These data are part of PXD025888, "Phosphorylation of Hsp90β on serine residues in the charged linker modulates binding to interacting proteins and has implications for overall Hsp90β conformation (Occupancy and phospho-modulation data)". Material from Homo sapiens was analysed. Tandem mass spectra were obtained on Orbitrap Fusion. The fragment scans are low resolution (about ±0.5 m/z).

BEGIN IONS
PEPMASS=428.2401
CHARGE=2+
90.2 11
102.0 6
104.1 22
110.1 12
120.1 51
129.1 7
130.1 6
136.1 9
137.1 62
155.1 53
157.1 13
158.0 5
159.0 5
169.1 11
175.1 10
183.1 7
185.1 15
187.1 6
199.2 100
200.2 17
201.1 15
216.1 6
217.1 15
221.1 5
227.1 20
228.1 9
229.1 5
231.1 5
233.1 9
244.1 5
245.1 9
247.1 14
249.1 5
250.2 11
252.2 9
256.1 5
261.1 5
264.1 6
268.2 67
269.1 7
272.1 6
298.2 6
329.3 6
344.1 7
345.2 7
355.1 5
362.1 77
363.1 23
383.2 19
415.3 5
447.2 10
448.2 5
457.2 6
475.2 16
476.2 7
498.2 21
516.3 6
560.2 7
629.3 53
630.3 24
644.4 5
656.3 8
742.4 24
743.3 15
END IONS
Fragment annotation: 155.1: y1, 268.2: y2, 383.2: y3, 498.2: y4, 629.3: y5, 742.4: y6, 227.1: b2, 137.1: y1-H2O, 250.2: y2-H2O, 199.2: a2, 560.2: a5, 104.1: imm. M, 630.3: y5 isotope, 743.3: y6 isotope
Candidates, best first:
#1 LLMDDLK(+8) (prob. 99%)
Explained intensity: 48% | Bonds covered: 6 of 6 | Organism: Homo sapiens | Measured neutral mass: 854.466 Da | Residues the ladder does not order: none